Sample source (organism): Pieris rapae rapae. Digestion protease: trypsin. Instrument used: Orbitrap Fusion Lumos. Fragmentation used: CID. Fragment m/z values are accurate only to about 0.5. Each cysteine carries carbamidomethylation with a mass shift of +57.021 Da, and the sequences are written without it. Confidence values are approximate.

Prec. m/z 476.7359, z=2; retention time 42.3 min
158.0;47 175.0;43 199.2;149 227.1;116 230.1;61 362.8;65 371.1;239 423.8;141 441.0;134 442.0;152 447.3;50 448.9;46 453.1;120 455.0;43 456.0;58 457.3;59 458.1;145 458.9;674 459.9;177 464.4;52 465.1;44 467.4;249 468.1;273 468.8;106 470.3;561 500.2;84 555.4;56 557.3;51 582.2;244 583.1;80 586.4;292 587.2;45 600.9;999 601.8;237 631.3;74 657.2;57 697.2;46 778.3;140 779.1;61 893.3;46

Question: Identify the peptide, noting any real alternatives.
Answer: RVDEMFR
Certainty: 99%

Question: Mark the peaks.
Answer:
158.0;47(y1-NH3) 175.0;43(y1) 199.2;149(n/a) 227.1;116(n/a) 230.1;61(n/a) 362.8;65(n/a) 371.1;239(b3) 423.8;141(n/a) 441.0;134(n/a) 442.0;152(n/a) 447.3;50(n/a) 448.9;46(n/a) 453.1;120(y3) 455.0;43(n/a) 456.0;58(n/a) 457.3;59(n/a) 458.1;145(n/a) 458.9;674(n/a) 459.9;177(n/a) 464.4;52(n/a) 465.1;44(n/a) 467.4;249(n/a) 468.1;273(n/a) 468.8;106(n/a) 470.3;561(n/a) 500.2;84(b4) 555.4;56(n/a) 557.3;51(n/a) 582.2;244(y4) 583.1;80(y4 isotope) 586.4;292(n/a) 587.2;45(n/a) 600.9;999(n/a) 601.8;237(n/a) 631.3;74(b5) 657.2;57(n/a) 697.2;46(y5) 778.3;140(b6) 779.1;61(b6 isotope) 893.3;46(n/a)